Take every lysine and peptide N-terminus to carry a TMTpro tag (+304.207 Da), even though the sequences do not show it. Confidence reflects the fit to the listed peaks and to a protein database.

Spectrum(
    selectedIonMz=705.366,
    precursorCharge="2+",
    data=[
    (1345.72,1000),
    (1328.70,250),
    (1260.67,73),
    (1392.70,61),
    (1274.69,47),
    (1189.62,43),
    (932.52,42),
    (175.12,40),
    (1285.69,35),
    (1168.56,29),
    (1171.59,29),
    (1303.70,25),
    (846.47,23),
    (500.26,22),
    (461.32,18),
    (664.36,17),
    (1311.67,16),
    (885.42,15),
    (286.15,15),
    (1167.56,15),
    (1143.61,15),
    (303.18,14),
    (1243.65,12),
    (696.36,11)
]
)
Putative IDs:
- RQQENM[Oxidation]QR - probable
Modified residues: oxidation on M6 | Calculated monoisotopic mass: 1408.7166 Da | Organism: Mus musculus | Measured neutral mass: 1408.717 Da | Stretches of unproven order: Q2-E4, N5-M6
Peak annotations: y1 (175.12), y2-NH3 (286.15), y2 (303.18), b1 (461.32), y4-CH4SO (500.26), p-H2O²⁺ (696.36), b4 (846.47), y7-CH4SO (885.42)

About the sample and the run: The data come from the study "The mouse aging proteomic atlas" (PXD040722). The sample originates from Mus musculus. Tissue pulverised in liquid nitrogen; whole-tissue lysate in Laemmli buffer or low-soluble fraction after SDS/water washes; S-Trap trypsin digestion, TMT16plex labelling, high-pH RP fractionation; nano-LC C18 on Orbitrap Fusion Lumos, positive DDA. Conditions of this sample: strain: C57BL/6J; genotype: wild type; mixed in run: ages 6, 15, 24 and 30 months. Proteolysis was carried out with trypsin. Data acquired on Orbitrap Fusion Lumos.